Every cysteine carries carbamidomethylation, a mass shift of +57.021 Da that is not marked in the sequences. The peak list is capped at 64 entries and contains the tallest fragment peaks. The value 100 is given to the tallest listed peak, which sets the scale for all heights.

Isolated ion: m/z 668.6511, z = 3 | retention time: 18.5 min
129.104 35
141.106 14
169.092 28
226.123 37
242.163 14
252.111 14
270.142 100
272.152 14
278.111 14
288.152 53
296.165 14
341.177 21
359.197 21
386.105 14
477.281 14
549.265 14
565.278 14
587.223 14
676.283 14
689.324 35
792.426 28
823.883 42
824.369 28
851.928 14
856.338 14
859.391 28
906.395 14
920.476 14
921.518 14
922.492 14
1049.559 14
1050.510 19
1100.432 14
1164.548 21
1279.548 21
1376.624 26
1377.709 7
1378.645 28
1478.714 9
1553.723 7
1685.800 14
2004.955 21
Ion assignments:
129.104: y1-H2O+
270.142: b3-H2O+
288.152: b3+
341.177: b4-H2O+
359.197: b4+
920.476: y8+
1164.548: y10+
1279.548: y11+
1376.624: y12+
Rank 1: SSIAPATPDDEEVDTSNKK - fairly high
Molecular formula: C82H134N22O36 | Mass error: -0.8 ppm | Matched intensity: 34% | Bonds covered: 6 of 18 | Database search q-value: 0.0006 | Order not shown by the fragments: S1-I3, P5-T7, D10-E11, E12-K19

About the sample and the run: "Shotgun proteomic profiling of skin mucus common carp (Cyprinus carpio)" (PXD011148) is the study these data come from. The biological source of the sample is Cyprinus carpio. The study examines how common carp skin mucus proteins change after exposure to the ciliate parasite Ichthyophthirius multifiliis. Fish were exposed by cohabitation with naturally infected gourami, and their skin mucus was sampled at 1 and 9 days post-exposure, alongside non-exposed controls (3 fish per group). Conditions of this sample: material: skin mucus; treatment: Ichthyophthirius multifiliis exposure by cohabitation; time: 1 day post-exposure; group: exposed 1 day. The digest was prepared with trypsin. Source instrument: TripleTOF 5600.